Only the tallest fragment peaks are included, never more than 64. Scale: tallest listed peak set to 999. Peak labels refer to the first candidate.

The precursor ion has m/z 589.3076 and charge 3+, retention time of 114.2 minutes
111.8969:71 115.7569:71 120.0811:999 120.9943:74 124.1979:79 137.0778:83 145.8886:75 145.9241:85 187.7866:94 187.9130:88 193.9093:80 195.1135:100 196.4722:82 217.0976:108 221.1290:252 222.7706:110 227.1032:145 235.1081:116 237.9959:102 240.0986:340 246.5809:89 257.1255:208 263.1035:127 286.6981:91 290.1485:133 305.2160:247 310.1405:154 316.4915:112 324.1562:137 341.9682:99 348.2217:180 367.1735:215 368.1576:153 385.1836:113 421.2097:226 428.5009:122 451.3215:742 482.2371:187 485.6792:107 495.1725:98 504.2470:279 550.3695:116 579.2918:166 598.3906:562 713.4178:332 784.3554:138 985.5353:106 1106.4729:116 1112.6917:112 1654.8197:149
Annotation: 451.3215: y1, 598.3906: y2, 713.4178: y3, 257.1255: b2, 385.1836: b3, 482.2371: b4, 579.2918: b5, 240.0986: b2-NH3, 367.1735: b3-H2O, 368.1576: b3-NH3, 195.1135: int PP, 227.1032: int PE, 235.1081: int FD-CO, 263.1035: int FD, 324.1562: int PPE, 421.2097: int PPPE, 120.0811: imm(F), 305.2160: intact tag
Suggested sequence: QQQPPPETFDFK(+304.21) - very high
Chemical formula: C75[13C]7H121N17[15N]2O24
Theoretical neutral mass: 1764.9007 Da
Precursor error: +0.1 ppm
Bonds covered: 7 of 11
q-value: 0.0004
From protein: Dynactin subunit 1 (Dctn1, O08788)
Location: 545-556
Precursor neutral mass: 1764.901 Da

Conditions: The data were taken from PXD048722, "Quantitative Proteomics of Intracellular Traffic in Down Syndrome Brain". Biological source: Mus musculus. Sample conditions: strain: Ts65Dn x B6C3F1 offspring; material: cerebral cortex synaptic fraction; extract: Triton-insoluble synaptic fraction. Peptides were produced with trypsin as the protease. Tandem mass spectra were obtained on Orbitrap Fusion.